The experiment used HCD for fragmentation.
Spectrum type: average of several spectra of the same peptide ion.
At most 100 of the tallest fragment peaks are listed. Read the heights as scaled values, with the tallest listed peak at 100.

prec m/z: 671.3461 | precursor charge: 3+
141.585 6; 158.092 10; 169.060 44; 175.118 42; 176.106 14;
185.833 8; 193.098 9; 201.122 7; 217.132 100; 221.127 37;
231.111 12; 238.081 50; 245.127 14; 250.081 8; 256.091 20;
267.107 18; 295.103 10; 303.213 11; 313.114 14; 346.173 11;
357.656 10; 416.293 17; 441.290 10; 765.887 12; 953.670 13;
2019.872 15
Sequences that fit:
* Q(pyro)GSGYPFTFGGGTKVEIKR (very likely, 90%)
Cleavages seen: 6 of 18; Stretches of unproven order: Q1-G2, Y5-E16
Peak annotations:
* 175.118 = y1+
* 303.213 = y2+
* 416.293 = y3+
* 169.060 = b2+
* 256.091 = b3+
* 313.114 = b4+
* 158.092 = y1-NH3+
* 238.081 = b3-H2O+
* 295.103 = b4-H2O+
* 217.132 = int(PF-CO)
* 245.127 = int(PF)
* 346.173 = int(PFT)